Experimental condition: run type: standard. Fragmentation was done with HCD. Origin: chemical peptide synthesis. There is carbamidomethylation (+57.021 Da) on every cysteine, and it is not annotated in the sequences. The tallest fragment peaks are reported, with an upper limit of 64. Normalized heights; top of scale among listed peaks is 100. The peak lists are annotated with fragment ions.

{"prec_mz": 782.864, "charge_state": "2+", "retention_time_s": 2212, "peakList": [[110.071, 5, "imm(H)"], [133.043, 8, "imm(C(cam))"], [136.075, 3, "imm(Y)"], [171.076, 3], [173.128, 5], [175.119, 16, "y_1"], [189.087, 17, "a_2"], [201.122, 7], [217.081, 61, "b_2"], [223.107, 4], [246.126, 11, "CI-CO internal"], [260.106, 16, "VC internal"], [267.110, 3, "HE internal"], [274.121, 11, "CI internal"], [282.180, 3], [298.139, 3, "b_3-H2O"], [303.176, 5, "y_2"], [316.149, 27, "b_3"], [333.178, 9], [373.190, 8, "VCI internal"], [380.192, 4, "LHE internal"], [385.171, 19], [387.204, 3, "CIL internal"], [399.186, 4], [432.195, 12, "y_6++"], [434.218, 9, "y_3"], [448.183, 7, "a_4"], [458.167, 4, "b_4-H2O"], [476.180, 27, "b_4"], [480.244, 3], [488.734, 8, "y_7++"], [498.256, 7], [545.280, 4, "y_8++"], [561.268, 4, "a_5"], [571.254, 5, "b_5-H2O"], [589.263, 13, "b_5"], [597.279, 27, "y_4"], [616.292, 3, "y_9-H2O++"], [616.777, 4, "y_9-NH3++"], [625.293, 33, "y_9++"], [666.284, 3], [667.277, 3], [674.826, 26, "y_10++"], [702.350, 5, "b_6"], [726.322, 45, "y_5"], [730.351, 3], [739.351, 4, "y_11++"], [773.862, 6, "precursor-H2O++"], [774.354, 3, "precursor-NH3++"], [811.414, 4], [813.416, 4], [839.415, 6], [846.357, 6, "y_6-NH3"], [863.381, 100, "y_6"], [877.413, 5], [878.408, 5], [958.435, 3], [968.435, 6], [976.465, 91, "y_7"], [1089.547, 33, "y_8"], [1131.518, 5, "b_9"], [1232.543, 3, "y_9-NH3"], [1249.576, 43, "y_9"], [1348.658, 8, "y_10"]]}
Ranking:
  SEVCILHEYMQR, 0.99
Mods: only the fixed ones
Molecular formula: C66H105N19O21S2
Theoretical neutral mass: 1563.7174 Da
Bond coverage: 11 of 11